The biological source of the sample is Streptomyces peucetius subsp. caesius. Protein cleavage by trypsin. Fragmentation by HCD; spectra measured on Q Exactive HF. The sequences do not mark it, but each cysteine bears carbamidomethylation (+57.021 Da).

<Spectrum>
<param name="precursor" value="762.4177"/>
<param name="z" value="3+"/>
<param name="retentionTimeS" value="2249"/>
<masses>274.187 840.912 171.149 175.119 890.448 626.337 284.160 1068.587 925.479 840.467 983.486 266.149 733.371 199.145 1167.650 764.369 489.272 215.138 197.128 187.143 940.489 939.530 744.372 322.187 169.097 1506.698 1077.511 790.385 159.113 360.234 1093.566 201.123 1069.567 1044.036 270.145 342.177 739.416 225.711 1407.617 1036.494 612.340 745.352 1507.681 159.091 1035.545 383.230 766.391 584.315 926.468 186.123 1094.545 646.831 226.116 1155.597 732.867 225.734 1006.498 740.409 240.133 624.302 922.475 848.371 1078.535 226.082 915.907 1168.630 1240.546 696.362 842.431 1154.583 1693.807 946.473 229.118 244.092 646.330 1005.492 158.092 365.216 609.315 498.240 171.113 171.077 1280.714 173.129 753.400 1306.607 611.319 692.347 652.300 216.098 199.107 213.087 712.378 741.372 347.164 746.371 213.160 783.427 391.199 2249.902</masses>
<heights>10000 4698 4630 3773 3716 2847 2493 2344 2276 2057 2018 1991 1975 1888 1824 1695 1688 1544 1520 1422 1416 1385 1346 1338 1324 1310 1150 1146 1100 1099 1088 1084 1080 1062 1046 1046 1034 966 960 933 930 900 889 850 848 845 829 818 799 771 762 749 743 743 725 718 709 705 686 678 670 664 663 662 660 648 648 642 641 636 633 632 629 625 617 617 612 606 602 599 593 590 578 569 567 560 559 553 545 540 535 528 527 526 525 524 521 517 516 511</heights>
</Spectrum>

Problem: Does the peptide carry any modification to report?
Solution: No.

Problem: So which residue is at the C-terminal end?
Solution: Lysine, symbol K.

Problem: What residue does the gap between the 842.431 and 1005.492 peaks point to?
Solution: With a residue mass of 163.063, tyrosine (Y) matches the gap of 163.061.

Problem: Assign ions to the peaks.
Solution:
y3+ +GRK: 360.23
y4+ +E: 489.27
y5+ +H: 626.34
y6+ +L: 739.42
y7+ +T: 840.47
y8+ +V: 939.53
y9+ +E: 1068.59
y10+ +V: 1167.65
y10++: 584.32
y11+ +L: 1280.71
y18++: 1044.04
y18+++: 696.36
y19++ +V: 1093.57
b2+ +VV: 199.15
b8+: 842.43
b9+ +Y: 1005.49
y5-NH3+: 609.32
y18-NH3++: 1035.55
b16-NH3++: 890.45
b18-NH3++: 983.49
a2+: 171.15
b9+ isotope: 1006.50

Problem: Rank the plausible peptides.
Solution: VVENTGKNYLVEVTLHEGRK
Posterior probability: 0.99